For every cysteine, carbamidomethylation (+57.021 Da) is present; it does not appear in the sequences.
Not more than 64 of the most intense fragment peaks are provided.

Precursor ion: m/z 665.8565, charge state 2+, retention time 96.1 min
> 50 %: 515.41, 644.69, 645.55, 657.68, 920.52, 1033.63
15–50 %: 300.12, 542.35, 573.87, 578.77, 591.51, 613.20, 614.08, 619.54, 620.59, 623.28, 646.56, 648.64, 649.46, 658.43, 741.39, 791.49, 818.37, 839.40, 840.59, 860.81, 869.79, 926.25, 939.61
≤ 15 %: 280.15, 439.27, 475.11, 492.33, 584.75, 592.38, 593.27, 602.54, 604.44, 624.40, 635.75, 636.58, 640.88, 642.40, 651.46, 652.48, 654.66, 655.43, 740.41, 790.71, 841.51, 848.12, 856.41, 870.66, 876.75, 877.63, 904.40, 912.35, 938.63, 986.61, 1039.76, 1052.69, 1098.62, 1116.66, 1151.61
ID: (carb)-HVLVVYDDLSK
Conf.: 0.85
PTMs: carbamylation on the N-terminus
Monoisotopic mass: 1329.6929 Da
Backbone bonds with an ion: 4 of 10
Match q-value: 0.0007
Protein match: ATP synthase subunit alpha (atpA, P37808)
Order not fixed by the main ion series: H1-V2, Y6-K11
Annotated peaks: 280.15 = b2, 492.33 = b4, 591.51 = b5, 657.68 = parent-NH3++, 740.41 = y6, 839.40 = y7, 938.63 = y8

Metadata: The biological material was derived from Bacillus subtilis subsp. subtilis str. 168. Recorded for this sample: strain: 168 trp+; material: cells; extract: Lys-C digest; method: LTQ Orbitrap Elite, CID. Note that fragmentation was by CID. Fragment masses are of low resolution, good to about 0.5 m/z.